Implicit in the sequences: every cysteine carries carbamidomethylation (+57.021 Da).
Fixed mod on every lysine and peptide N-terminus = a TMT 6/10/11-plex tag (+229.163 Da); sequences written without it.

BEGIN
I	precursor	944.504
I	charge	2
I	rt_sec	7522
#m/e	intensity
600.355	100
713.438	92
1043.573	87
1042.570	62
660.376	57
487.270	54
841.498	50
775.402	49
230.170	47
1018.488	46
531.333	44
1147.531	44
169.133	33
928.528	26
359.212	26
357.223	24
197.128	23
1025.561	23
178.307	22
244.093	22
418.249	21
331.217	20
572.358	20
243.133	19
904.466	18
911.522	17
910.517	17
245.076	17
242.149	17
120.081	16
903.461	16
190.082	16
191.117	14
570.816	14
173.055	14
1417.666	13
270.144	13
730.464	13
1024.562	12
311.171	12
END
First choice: EQLLQSNPVLEAFGN (very high)
Modified residues: only the fixed ones; Chemical formula: C81[13C]4H135N20[15N]O27; Intensity explained: 56%; Precursor neutral mass: 1886.993 Da; Specificity: one end was not made by the enzyme
Assignments: 190.082 y2, 359.212 b1, 487.270 b2, 600.355 b3, 713.438 b4, 841.498 b5, 928.528 b6, 1042.570 b7, 173.055 y2-NH3, 910.517 b6-H2O, 1024.562 b7-H2O, 331.217 a1, 572.358 a3, 169.133 int(PV-CO), 197.128 int(PV), 242.149 int(QL), 243.133 int(LE), 311.171 int(NPV), 120.081 F immonium, 230.170 cleaved tag, 911.522 b6-H2O M+1

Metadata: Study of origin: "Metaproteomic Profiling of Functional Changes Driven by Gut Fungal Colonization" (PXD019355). Species of origin: Mus musculus. Gnotobiotic mice were colonized with a bacterial consortium, a fungal consortium, both, or kept germ-free to study how gut fungi change the host proteome. Jejunal tissue was analysed with TMT 6-plex labelling, with several samples mixed in each run. Sample details: material: jejunal tissue. The proteins underwent trypsin digestion. Spectra from Orbitrap Fusion Lumos, fragmentation method HCD.